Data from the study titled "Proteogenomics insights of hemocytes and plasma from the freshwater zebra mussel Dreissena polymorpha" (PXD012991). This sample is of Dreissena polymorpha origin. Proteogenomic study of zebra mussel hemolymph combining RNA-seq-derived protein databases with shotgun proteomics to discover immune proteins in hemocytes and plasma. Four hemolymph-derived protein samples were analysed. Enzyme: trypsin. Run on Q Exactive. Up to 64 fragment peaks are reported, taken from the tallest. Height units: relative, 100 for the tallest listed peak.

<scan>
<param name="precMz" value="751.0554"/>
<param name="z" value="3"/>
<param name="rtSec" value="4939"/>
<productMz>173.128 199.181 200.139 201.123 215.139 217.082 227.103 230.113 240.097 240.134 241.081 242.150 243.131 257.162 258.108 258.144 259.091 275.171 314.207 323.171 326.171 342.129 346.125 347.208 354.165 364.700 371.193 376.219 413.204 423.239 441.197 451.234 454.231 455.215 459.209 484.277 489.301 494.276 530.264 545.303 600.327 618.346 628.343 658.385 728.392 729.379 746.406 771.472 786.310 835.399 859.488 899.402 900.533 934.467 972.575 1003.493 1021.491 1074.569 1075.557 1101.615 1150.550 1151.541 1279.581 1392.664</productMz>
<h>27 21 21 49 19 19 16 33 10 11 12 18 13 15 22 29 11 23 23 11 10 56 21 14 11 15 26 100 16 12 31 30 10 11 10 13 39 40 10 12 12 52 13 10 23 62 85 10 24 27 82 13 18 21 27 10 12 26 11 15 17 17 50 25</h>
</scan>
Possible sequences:
- AKFFPEDVSEELIQEITQK | firm, 99%
Mods: none
Elemental formula: C102H159N23O34
Share of listed intensity explained: 73%
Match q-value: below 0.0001
Source protein: FERM domain-containing protein (DPMN_055454, A0A9D4CQT9)
Protein's organism: Dreissena polymorpha
Matched peaks: 275.171: y2 | 376.219: y3 | 489.301: y4 | 618.346: y5 | 746.406: y6 | 859.488: y7 | 972.575: y8 | 1101.615: y9 | 200.139: b2 | 347.208: b3 | 494.276: b4 | 835.399: b7 | 934.467: b8 | 1021.491: b9 | 1150.550: b10 | 1279.581: b11 | 1392.664: b12 | 257.162: y2-H2O | 258.144: y2-NH3 | 728.392: y6-H2O | 729.379: y6-NH3 | 364.700: y6-H2O^2+ | 1003.493: b9-H2O | 215.139: int. IT | 217.082: int. SE | 227.103: int. PE | 230.113: int. TQ | 240.097: int. QE-H2O | 241.081: int. EE-H2O | 242.150: int. IQ | 258.108: int. QE | 259.091: int. EE | 342.129: int. PED | 346.125: int. SEE | 371.193: int. IQE | 423.239: int. KFF | 441.197: int. PEDV | 459.209: int. SEEL | 484.277: int. ELIQ